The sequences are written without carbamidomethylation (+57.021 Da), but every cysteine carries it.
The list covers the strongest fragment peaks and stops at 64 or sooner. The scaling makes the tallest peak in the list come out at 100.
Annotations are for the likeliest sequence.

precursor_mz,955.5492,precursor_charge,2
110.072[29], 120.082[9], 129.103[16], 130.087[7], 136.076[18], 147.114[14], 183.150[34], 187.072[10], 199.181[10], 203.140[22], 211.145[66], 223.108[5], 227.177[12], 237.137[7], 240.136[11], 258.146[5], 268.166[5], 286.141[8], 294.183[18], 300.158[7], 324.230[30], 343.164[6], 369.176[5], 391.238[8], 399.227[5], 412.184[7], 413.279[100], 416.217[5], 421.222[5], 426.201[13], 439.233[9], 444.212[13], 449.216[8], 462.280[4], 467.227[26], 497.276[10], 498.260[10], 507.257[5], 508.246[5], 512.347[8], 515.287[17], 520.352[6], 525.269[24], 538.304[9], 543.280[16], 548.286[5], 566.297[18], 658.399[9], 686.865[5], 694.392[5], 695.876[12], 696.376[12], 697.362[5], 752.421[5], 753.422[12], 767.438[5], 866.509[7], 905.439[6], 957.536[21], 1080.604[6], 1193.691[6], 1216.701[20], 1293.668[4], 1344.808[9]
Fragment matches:
y1+: 147.114
y2+: 294.183
y4+: 520.352
y11+: 1216.701
y12+: 1344.808
b4+: 467.227
b5+: 566.297
b6+: 694.392
b13++: 695.876
b14++: 752.421
y1-H2O+: 129.103
y1-NH3+: 130.087
b4-H2O+: 449.216
b5-H2O+: 548.286
b13-H2O++: 686.865
a4+: 439.233
a5+: 538.304
internal-SVA-H2O: 240.136
internal-SVA: 258.146
internal-NID: 343.164
imm H: 110.072
imm F: 120.082
b13++ 13C: 696.376
Plausible peptides: {"ESLHVKPSVANIDLLFK": "90%"}
Modified residues: none
Calculated monoisotopic mass: 1909.0673 Da
Precursor error: +8.7 ppm
Share of listed intensity explained: 32%
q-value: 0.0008
Protein: Mitochondrial thiamine pyrophosphate carrier 1 (CAALFM_C209510CA, Q59YC3)
Protein positions: 141-157
Observed mass: 1909.084 Da
Residues whose order the peaks leave open: E1-H4, P7-D13

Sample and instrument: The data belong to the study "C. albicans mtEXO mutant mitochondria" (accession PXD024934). Sample: Candida albicans. Enzyme: trypsin. Spectra were acquired by HCD fragmentation; the instrument was LTQ Orbitrap Elite.